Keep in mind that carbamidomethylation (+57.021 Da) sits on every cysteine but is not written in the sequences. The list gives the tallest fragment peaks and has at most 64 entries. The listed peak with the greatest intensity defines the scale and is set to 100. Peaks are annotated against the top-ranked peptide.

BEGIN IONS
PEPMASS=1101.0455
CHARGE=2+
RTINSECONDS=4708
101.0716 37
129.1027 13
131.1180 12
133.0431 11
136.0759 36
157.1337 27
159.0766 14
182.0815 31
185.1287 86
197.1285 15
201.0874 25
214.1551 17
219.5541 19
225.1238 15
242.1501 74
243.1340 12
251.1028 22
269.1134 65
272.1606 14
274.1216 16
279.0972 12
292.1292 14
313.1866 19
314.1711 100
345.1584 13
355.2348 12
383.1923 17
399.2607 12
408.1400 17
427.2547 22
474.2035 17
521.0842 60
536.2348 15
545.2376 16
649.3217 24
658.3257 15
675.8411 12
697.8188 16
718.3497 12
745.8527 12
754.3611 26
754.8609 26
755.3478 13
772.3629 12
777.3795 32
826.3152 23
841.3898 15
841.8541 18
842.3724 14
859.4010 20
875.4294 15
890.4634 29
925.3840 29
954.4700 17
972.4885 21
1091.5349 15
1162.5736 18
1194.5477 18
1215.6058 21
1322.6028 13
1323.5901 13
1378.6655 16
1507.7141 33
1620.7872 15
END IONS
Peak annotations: imm Q at 101.0716, imm C(cam) at 133.0431, imm Y at 136.0759, a2 at 157.1337, int AS at 159.0766, y1 at 182.0815, b2 at 185.1287, int AE at 201.0874, int LQ-CO at 214.1551, int EL-H2O at 225.1238, int LQ at 242.1501, int EL at 243.1340, y2-H2O at 251.1028, y2 at 269.1134, int LAS at 272.1606, int LC at 274.1216, int DY at 279.0972, int QLA at 313.1866, b3 at 314.1711, int LCA at 345.1584, int LQL at 355.2348, a4 at 399.2607, int DYE at 408.1400, b4 at 427.2547, int AELC at 474.2035, int KDYE at 536.2348, b6 at 658.3257, b13-NH3++ at 745.8527, b13++ at 754.3611, b13++ isotope at 754.8609, b7-NH3 at 755.3478, b7 at 772.3629, b8-H2O at 841.3898, b8-NH3 at 842.3724, b8 at 859.4010, b9-H2O at 954.4700, b9 at 972.4885, b11 at 1215.6058, b12 at 1378.6655, b13 at 1507.7141, b14 at 1620.7872
Suggested sequence: IAELCANSIKDYELQLASY
Reliability: firm, 99%
Error: +1.9 ppm
Bonds covered: 13 of 18
Protein match: Desmoplakin (DSP, P15924)
Position in protein: 950-968
Species: Homo sapiens
Measured neutral mass: 2200.076 Da
Peptide ends: one end was not made by the enzyme
Order taken from the database: I1-A2, C5-A6, K10-D11, Q15-A17

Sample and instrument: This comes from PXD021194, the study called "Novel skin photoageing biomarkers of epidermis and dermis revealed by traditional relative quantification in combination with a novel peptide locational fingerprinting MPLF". The sample was taken from Homo sapiens. The sample was digested using trypsin. Fragment spectra were generated by HCD and measured on Q Exactive.